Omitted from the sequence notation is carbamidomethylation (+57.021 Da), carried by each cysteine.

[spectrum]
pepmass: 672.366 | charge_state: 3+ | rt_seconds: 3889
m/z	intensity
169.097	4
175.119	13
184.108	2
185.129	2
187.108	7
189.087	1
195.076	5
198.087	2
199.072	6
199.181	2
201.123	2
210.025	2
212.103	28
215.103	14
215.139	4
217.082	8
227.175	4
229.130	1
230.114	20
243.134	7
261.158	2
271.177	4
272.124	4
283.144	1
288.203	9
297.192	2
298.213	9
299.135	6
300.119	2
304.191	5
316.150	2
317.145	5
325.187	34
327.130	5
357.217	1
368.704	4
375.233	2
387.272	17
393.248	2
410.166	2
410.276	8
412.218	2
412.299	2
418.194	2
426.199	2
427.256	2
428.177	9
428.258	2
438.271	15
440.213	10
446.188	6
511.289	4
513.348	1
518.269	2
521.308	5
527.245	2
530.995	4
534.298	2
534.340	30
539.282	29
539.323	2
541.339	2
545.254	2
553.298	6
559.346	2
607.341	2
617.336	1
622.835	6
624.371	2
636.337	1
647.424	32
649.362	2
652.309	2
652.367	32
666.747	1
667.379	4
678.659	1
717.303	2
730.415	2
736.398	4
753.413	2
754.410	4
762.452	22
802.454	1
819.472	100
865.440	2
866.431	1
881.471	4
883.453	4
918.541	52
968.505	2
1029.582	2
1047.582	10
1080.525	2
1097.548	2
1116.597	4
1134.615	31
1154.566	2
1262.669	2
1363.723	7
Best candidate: VDPNLITQSEVGDLFVIR - 99%
Modified residues: none; Chemical formula: C90H147N23O29; Calculated monoisotopic mass: 2014.0735 Da; Species: Synechocystis sp.; Observed mass: 2014.076 Da; Order taken from the database: V1-D2, P3-N4
Matched peaks: 175.119 y1; 184.108 int. PN-28; 187.108 a2; 189.087 int. SE-28; 199.072 int. SE-18; 199.181 int. LI-28; 212.103 int. PN; 215.103 b2; 215.139 int. IT; 217.082 int. SE; 227.175 int. LI; 230.114 int. TQ; 261.158 int. LF; 271.177 y2-17; 272.124 int. VGD; 288.203 y2; 299.135 int. TQS-18; 316.150 int. SEV; 317.145 int. TQS; 325.187 int. PNL; 327.130 int. DPN; 387.272 y3; 426.199 b4; 438.271 int. PNLI; 440.213 int. DPNL; 446.188 int. TQSE; 511.289 a5; 534.340 y4; 539.282 b5; 539.323 int. PNLIT; 622.835 y11-18(2+); 624.371 a6; 647.424 y5; 652.367 b6; 667.379 int. PNLITQ; 753.413 b7; 762.452 y6; 819.472 y7; 881.471 b8; 918.541 y8; 968.505 b9; 1029.582 y9-18; 1047.582 y9; 1080.525 b10-17; 1097.548 b10; 1116.597 y10-18; 1134.615 y10; 1262.669 y11; 1363.723 y12

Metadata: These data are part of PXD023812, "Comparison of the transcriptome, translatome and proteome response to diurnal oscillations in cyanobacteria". Sampled organism(s): Synechocystis sp. PCC 6803 substr. GT-I. Sample conditions: strain: PCC 6803 substrain GT-I; material: cells; medium: BG-11; setting: turbidostat photobioreactor, artificial day-night light regime, 7% CO2. Proteins were proteolysed with trypsin. Fragmentation by HCD; spectra measured on Q Exactive HF.